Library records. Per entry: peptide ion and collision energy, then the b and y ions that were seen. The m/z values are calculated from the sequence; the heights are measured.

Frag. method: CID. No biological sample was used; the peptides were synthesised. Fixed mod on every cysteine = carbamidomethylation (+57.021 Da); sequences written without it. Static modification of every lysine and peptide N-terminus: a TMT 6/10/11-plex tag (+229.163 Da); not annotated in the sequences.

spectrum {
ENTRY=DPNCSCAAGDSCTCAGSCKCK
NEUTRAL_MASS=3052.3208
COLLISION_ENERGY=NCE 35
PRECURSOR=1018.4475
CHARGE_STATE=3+
(345.197 22) "b1"
(376.276 7) "y1"
(447.286 1) "y3 2+"
(527.301 3) "y4 2+"
(536.306 7) "y2"
(556.293 4) "b3"
(570.817 4) "y5 2+"
(599.328 9) "y6 2+"
(634.846 7) "y7 2+"
(714.862 10) "y8 2+"
(716.323 5) "b4"
(765.386 8) "y9 2+"
(803.356 6) "b5"
(845.401 7) "y10 2+"
(888.917 100) "y11 2+"
(893.564 8) "y3"
(946.430 9) "y12 2+"
(963.386 13) "b6"
(974.941 30) "y13 2+"
(1010.460 3) "y14 2+"
(1034.423 12) "b7"
(1045.978 7) "y15 2+"
(1053.595 8) "y4"
(1105.460 16) "b8"
(1125.994 10) "y16 2+"
(1140.627 7) "y5"
(1162.482 5) "b9"
(1169.510 14) "y17 2+"
(1197.648 20) "y6"
(1249.525 6) "y18 2+"
(1259.518 9) "b19 2+"
(1268.686 13) "y7"
(1277.509 62) "b10"
(1306.546 5) "y19 2+"
(1339.533 5) "b20 2+"
(1355.073 75) "y20 2+"
(1364.541 4) "b11"
(1428.716 6) "y8"
(1524.572 2) "b12"
(1529.764 4) "y9"
(1625.619 2) "b13"
(1689.795 2) "y10"
(1776.827 6) "y11"
(1785.650 1) "b14"
(1856.687 2) "b15"
(1948.875 3) "y13"
}

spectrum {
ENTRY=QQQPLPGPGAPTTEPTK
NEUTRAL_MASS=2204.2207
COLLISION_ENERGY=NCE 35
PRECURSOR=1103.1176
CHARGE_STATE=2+
(358.229 4) "b1"
(376.276 5) "y1"
(477.323 1) "y2"
(486.287 10) "b2"
(574.376 35) "y3"
(614.346 36) "b3"
(691.380 5) "y12 2+"
(703.419 5) "y4"
(711.399 13) "b4"
(796.448 25) "y14 2+"
(804.466 6) "y5"
(824.483 65) "b5"
(860.478 1) "y15 2+"
(905.514 1) "y6"
(921.536 2) "b6"
(978.557 15) "b7"
(1002.567 51) "y7"
(1073.604 5) "y8"
(1075.610 2) "b8"
(1130.625 2) "y9"
(1132.631 6) "b9"
(1203.668 27) "b10"
(1227.678 16) "y10"
(1284.700 7) "y11"
(1381.752 100) "y12"
(1401.769 3) "b12"
(1494.837 3) "y13"
(1502.816 3) "b13"
(1591.889 36) "y14"
(1631.859 20) "b14"
(1829.959 3) "b16"
}

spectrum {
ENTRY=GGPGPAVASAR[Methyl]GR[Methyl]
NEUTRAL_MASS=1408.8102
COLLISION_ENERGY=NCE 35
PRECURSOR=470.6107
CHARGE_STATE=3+
(189.135 14) "y1"
(208.640 1) "y3 2+"
(244.159 3) "y4 2+"
(246.156 16) "y2"
(287.192 8) "b1"
(323.193 12) "y6 2+"
(344.213 14) "b2"
(372.727 8) "y7 2+"
(408.246 4) "y8 2+"
(416.273 4) "y3"
(441.266 17) "b3"
(456.772 38) "y9 2+"
(485.283 7) "y10 2+"
(487.310 5) "y4"
(498.287 95) "b4"
(533.809 25) "y11 2+"
(562.320 22) "y12 2+"
(574.342 21) "y5"
(582.838 14) "b11 2+"
(595.340 1) "b5"
(611.349 30) "b12 2+"
(645.379 17) "y6"
(666.377 100) "b6"
(744.448 4) "y7"
(765.446 16) "b7"
(815.485 1) "y8"
(836.483 4) "b8"
(923.515 1) "b9"
(994.552 3) "b10"
}

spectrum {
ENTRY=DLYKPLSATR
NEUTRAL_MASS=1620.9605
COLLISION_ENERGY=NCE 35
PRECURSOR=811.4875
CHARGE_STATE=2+
(345.197 7) "b1"
(434.236 1) "y4"
(458.281 4) "b2"
(501.319 2) "y7 2+"
(582.851 3) "y8 2+"
(594.873 2) "b6 2+"
(621.345 3) "b3"
(638.389 6) "b7 2+"
(639.393 100) "y9 2+"
(644.373 20) "y6"
(673.908 4) "b8 2+"
(724.432 7) "b9 2+"
(978.602 14) "b4"
(1001.630 5) "y7"
(1164.694 7) "y8"
(1188.739 1) "b6"
(1277.778 10) "y9"
(1346.808 1) "b8"
(1447.856 6) "b9"
}

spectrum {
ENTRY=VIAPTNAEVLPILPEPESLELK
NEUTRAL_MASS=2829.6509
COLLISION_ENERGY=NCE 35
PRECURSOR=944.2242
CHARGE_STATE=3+
(376.276 2) "y1"
(442.323 3) "b2"
(489.360 2) "y2"
(513.360 33) "b3"
(522.811 4) "y7 2+"
(610.413 3) "b4"
(618.402 5) "y3"
(635.858 26) "y9 2+"
(692.400 15) "y10 2+"
(711.460 2) "b5"
(731.486 1) "y4"
(797.469 61) "y12 2+"
(818.518 1) "y5"
(825.503 4) "b6"
(854.011 11) "y13 2+"
(896.540 4) "b7"
(1025.583 6) "b8"
(1044.614 9) "y7"
(1124.651 14) "b9"
(1237.735 57) "b10"
(1270.709 100) "y9"
(1383.793 5) "y10"
(1447.872 4) "b12"
(1560.956 6) "b13"
(1593.930 12) "y12"
}

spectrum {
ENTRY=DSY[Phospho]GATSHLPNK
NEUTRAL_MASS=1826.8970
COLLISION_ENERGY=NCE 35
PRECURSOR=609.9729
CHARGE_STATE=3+
(188.642 1) "y1 2+"
(245.663 1) "y2 2+"
(294.189 2) "y3 2+"
(345.197 6) "b1"
(350.731 3) "y4 2+"
(376.276 22) "y1"
(419.261 3) "y5 2+"
(432.229 10) "b2"
(462.777 3) "y6 2+"
(490.319 7) "y2"
(513.301 5) "y7 2+"
(548.819 7) "y8 2+"
(564.732 57) "b8 2+"
(577.330 53) "y9 2+"
(587.371 100) "y3"
(621.274 26) "b9 2+"
(669.800 5) "b10 2+"
(675.259 4) "b3"
(700.456 11) "y4"
(726.822 5) "b11 2+"
(732.280 2) "b4"
(742.361 5) "y11 2+"
(803.317 5) "b5"
(837.514 8) "y5"
(904.365 3) "b6"
(991.397 3) "b7"
}

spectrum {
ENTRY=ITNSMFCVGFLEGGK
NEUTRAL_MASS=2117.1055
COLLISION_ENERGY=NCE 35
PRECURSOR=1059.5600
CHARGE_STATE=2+
(343.254 11) "b1"
(376.276 8) "y1"
(433.297 7) "y2"
(444.302 6) "b2"
(490.319 44) "y3"
(558.345 14) "b3"
(619.361 27) "y4"
(645.377 22) "b4"
(671.855 2) "y10 2+"
(732.445 27) "y5"
(776.417 38) "b5"
(780.891 1) "y12 2+"
(879.514 18) "y6"
(888.437 1) "y14 2+"
(923.486 37) "b6"
(936.535 100) "y7"
(1035.604 33) "y8"
(1083.516 38) "b7"
(1182.585 50) "b8"
(1195.634 45) "y9"
(1239.606 20) "b9"
(1342.703 44) "y10"
(1386.675 29) "b10"
(1473.743 21) "y11"
(1499.759 23) "b11"
(1560.775 19) "y12"
(1628.801 41) "b12"
(1674.818 15) "y13"
(1685.823 6) "b13"
(1742.844 7) "b14"
(1775.866 34) "y14"
}

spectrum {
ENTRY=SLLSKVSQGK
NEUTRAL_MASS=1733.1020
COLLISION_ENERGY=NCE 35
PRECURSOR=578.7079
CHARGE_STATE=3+
(188.642 4) "y1 2+"
(317.202 19) "b1"
(376.276 13) "y1"
(430.286 24) "b2"
(433.297 38) "y2"
(494.334 68) "b5 2+"
(543.370 100) "b3"
(552.861 17) "y6 2+"
(561.356 30) "y3"
(587.384 23) "b7 2+"
(596.377 44) "y7 2+"
(630.402 14) "b4"
(648.388 82) "y4"
(651.413 41) "b8 2+"
(652.919 39) "y8 2+"
(679.924 15) "b9 2+"
(709.461 51) "y9 2+"
(747.456 29) "y5"
(987.660 3) "b5"
(1086.729 3) "b6"
(1173.761 1) "b7"
(1191.746 1) "y7"
(1301.819 1) "b8"
}

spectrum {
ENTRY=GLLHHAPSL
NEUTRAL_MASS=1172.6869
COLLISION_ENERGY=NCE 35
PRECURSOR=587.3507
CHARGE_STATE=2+
(219.134 4) "y2"
(316.187 41) "y3"
(387.224 11) "y4"
(387.716 2) "y7 2+"
(394.242 45) "b5 2+"
(400.276 2) "b2"
(429.761 100) "b6 2+"
(478.287 5) "b7 2+"
(513.360 11) "b3"
(521.803 12) "b8 2+"
(524.283 9) "y5"
(650.419 29) "b4"
(661.342 2) "y6"
(787.478 22) "b5"
(858.515 88) "b6"
}

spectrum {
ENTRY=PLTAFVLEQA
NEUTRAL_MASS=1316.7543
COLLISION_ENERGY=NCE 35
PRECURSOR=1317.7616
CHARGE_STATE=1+
(440.307 7) "b2"
(541.355 15) "b3"
(612.392 30) "b4"
(759.460 70) "b5"
(858.529 100) "b6"
(971.613 73) "b7"
(1100.655 97) "b8"
(1228.714 72) "b9"
}

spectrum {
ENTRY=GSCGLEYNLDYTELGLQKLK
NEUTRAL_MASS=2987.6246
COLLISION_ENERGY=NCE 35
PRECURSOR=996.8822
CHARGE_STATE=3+
(287.192 1) "b1"
(374.224 4) "b2"
(376.276 28) "y1"
(423.812 4) "y3 2+"
(487.842 12) "y4 2+"
(489.360 26) "y2"
(534.254 9) "b3"
(544.384 12) "y5 2+"
(572.895 21) "y6 2+"
(591.276 18) "b4"
(629.437 44) "y7 2+"
(693.958 14) "y8 2+"
(704.360 35) "b5"
(744.482 18) "y9 2+"
(826.013 88) "y10 2+"
(833.402 100) "b6"
(846.618 38) "y3"
(883.527 21) "y11 2+"
(940.069 12) "y12 2+"
(974.676 42) "y4"
(996.466 3) "b7"
(997.090 4) "y13 2+"
(1078.622 40) "y14 2+"
(1087.760 21) "y5"
(1110.509 40) "b8"
(1143.143 10) "y15 2+"
(1144.782 87) "y6"
(1199.685 6) "y16 2+"
(1223.593 28) "b9"
(1228.196 8) "y17 2+"
(1250.643 63) "b18 2+"
(1257.866 28) "y7"
(1307.185 59) "b19 2+"
(1308.211 29) "y18 2+"
(1338.620 96) "b10"
(1351.727 8) "y19 2+"
(1386.908 15) "y8"
(1487.956 13) "y9"
(1501.683 10) "b11"
(1602.731 5) "b12"
(1651.019 8) "y10"
(1731.773 13) "b13"
(1766.046 4) "y11"
(1844.857 6) "b14"
(1901.879 4) "b15"
}

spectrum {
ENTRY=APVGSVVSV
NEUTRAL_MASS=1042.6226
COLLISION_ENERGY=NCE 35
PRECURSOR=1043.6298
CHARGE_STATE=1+
(301.207 5) "b1"
(398.260 2) "b2"
(497.328 13) "b3"
(554.350 11) "b4"
(641.382 39) "b5"
(740.450 79) "b6"
(743.430 48) "y8"
(839.519 100) "b7"
(926.551 47) "b8"
}